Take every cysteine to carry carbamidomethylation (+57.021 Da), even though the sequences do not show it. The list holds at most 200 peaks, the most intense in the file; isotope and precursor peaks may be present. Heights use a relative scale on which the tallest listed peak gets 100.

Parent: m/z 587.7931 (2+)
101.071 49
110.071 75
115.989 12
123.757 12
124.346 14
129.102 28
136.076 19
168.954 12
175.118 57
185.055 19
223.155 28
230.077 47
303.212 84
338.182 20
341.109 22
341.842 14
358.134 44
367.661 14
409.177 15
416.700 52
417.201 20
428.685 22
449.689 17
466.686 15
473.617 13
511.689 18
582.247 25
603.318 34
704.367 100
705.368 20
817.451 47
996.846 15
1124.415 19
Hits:
1. DNQITANDKR: confident, 99%
Intensity explained: 50%; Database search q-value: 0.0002; Source protein: ferroxidase (f5, A0A1S3NXF1); Stretches of unproven order: D1-N2, A6-D8
What each peak is: 704.37 is y6; 303.21 is y2; 175.12 is y1; 101.07 is Imm-Q; 817.45 is y7; 230.08 is b2; 358.13 is b3; 603.32 is y5; 341.11 is b3-NH3; 705.37 is y6+i

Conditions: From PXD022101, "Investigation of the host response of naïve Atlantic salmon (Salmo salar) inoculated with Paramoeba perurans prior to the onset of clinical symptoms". In terms of species, the sample is from Salmo salar. Sample conditions: material: blood serum. Proteins were subjected to digestion with trypsin. Setup: Q Exactive, HCD.